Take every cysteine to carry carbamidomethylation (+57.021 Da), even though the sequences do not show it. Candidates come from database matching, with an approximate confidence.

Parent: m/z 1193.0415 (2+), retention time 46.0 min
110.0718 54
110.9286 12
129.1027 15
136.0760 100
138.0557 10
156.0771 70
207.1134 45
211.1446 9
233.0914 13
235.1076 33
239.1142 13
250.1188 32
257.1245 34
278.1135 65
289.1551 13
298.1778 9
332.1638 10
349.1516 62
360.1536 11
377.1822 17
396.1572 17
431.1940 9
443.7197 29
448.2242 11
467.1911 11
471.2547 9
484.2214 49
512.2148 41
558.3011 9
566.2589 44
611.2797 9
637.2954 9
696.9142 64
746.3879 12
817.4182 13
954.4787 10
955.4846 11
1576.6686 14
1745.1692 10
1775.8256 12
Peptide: AYNYVAQEVDDYHAFQTLTH
Assignment confidence: almost certain
Other candidates: nothing close
PTMs: none; Calculated monoisotopic mass: 2384.0709 Da; Precursor error: -1.0 ppm; Share of listed intensity explained: 67%; Bonds covered: 10 of 19; Source protein: UDP-glucose:glycoprotein glucosyltransferase 1 (UGGT1, Q9NYU2); Residues: 554-573; Species: Homo sapiens; Precursor neutral mass: 2384.068 Da
Ions assigned: 110.0718 (H immonium) | 136.0760 (Y immonium) | 156.0771 (y1) | 207.1134 (a2) | 235.1076 (b2) | 239.1142 (y2-H2O) | 250.1188 (int YN-CO) | 257.1245 (y2) | 278.1135 (int YN) | 349.1516 (b3) | 377.1822 (int NYV) | 471.2547 (y4) | 484.2214 (a4) | 512.2148 (b4) | 611.2797 (b5) | 746.3879 (y6) | 817.4182 (y7) | 954.4787 (y8) | 955.4846 (y8 iso1)

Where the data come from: organism=Homo sapiens. Precursor fragmentation: HCD.